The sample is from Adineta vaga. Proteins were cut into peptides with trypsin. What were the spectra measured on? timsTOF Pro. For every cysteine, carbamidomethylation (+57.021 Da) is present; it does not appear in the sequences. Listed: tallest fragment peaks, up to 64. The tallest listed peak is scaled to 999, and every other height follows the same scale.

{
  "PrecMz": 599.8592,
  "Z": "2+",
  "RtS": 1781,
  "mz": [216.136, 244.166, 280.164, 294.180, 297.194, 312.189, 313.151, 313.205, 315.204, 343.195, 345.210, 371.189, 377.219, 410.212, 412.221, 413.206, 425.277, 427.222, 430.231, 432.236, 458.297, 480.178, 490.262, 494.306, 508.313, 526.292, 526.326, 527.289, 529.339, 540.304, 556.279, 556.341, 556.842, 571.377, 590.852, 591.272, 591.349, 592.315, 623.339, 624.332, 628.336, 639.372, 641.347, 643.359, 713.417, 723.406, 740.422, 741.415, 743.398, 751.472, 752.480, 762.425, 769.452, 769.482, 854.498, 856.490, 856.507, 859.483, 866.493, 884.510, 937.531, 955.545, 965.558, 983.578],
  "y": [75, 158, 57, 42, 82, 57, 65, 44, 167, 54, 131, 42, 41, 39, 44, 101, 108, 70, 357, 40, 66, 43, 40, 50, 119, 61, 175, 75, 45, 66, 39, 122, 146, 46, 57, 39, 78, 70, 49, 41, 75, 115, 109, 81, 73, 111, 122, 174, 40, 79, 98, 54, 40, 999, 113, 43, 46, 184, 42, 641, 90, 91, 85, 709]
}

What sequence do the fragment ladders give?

The neutral mass calculated from the precursor m/z 599.8592 and charge 2+ is 1197.704 Da.

y ladder as read from the C-terminus, with water plus a proton (19.018) as the base:
y2 244.166: +225.148 = perhaps K + P (order unknown)
y3 345.210: +101.044 = T
y4 458.297: +113.087 = L/I
y5 571.377: +113.080 = L/I
y7 769.482: +198.105 = perhaps P + T (order unknown)
y8 884.510: +115.028 = D
y9 983.578: +99.068 = V
The whole peptide (MH+) lies 215.13 above the last y ion, matching perhaps K + S (order unknown)

For the b series, read from the N-terminus and start from a proton (1.007):
b2 216.136: +215.129 = perhaps K + S (order unknown)
b3 315.204: +99.068 = V
b4 430.231: +115.027 = D
b5 527.289: +97.058 = P
b6 628.336: +101.047 = T
b7 741.415: +113.079 = L/I
b8 854.498: +113.083 = L/I
b9 955.545: +101.047 = T
Taking water and the last b ion from MH+ leaves 225.16 = perhaps K + P (order unknown)

The steps fix {215.129}VDPTLLT{225.148}, where a mass stands for residues that they leave open. I and L are not distinguished.

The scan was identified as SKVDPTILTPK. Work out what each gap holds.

215.129 = SK (calculated 215.127)
225.148 = PK (calculated 225.148)
Its calculated mass is 1197.697 Da, and the precursor gives 1197.704.

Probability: 99%
Annotation:
769.482: y7
983.578: y9
884.510: y8
430.231: b4
526.326: int PTILT
741.415: b7
315.204: b3
244.166: y2
556.842: y10++ iso1
345.210: y3
556.341: y10++
854.498: b8
723.406: b7-H2O
425.277: int PTIL
413.206: b4-NH3
955.545: b9
937.531: b9-H2O
965.558: y9-H2O
297.194: b3-H2O
751.472: y7-H2O
591.349: precursor-NH3++
216.136: b2
527.289: b5
628.336: b6
713.417: a7
427.222: int DPTI
458.297: y4
590.852: precursor-H2O++
312.189: int PTI
343.195: int KVD
571.377: y5
412.221: b4-H2O
294.180: int PTI-H2O
866.493: y8-H2O